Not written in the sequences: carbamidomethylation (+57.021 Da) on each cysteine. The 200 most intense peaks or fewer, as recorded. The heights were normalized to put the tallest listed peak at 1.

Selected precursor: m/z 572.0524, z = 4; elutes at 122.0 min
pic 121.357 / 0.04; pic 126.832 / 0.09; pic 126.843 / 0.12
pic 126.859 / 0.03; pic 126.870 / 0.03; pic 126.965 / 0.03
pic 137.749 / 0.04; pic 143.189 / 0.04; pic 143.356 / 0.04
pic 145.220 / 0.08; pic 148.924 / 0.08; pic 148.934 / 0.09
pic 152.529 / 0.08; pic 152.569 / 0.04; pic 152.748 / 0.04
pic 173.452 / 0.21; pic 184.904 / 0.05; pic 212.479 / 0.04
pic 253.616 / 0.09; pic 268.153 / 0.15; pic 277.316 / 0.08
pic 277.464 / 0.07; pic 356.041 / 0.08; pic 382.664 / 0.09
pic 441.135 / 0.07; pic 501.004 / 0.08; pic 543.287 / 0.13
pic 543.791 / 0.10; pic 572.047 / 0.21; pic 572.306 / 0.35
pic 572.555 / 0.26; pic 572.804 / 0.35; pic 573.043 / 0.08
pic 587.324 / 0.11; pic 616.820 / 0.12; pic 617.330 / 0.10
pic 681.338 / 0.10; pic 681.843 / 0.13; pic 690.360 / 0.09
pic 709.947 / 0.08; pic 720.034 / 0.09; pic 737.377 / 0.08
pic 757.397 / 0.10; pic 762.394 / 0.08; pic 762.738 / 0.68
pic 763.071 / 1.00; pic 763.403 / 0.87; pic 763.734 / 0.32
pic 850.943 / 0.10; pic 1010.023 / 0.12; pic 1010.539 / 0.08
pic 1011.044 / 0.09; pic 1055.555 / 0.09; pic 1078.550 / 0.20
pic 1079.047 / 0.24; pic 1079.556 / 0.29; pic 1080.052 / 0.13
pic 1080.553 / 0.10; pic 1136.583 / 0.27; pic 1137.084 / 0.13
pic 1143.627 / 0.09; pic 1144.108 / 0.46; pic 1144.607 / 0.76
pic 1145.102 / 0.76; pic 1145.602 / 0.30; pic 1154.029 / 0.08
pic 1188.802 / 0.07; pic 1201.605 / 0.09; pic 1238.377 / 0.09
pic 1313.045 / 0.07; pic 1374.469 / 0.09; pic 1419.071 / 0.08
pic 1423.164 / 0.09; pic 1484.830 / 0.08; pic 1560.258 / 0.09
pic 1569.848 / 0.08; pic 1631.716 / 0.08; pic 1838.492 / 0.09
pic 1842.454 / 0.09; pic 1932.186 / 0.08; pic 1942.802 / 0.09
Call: IEPMVAPGIEFEPMLIPHHK
Probability correct: 0.90
Next best: none
PTMs: none
Elemental formula: C106H165N25O27S2
Theoretical neutral mass: 2284.1748 Da
Precursor mass error: +2.5 ppm
Share of listed intensity explained: 17%
Protein match: Triacylglycerol hydrolase DDHD2 (Ddhd2, Q80Y98)
Residues: 536-555
Protein's organism: Mus musculus
Neutral mass: 2284.180 Da
Identified fragments: 268.153 -> z2 | 543.287 -> z9^2 | 616.820 -> z10^2 | 681.338 -> z11^2 | 587.324 -> c5 | 1201.605 -> c11 | 1010.023 -> c18^2 | 1078.550 -> c19^2 | 572.047 -> p^4 | 762.394 -> p^3 | 543.791 -> z9^2 M+1 | 681.843 -> z11^2 M+1 | 1079.047 -> c19^2 M+1 | 1079.556 -> c19^2 M+2 | 1080.052 -> c19^2 M+3

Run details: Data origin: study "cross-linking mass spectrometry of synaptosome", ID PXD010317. The biological source of the sample is Mus musculus. Sample conditions: run type: fraction series; strain: C57BL/6; material: cerebellum; extract: synaptosome fraction; treatment: DSSO cross-linking; fraction: SCX fraction 17. Proteins were proteolysed with trypsin. Fragmentation was carried out by ETD, with LTQ Orbitrap Elite as the instrument.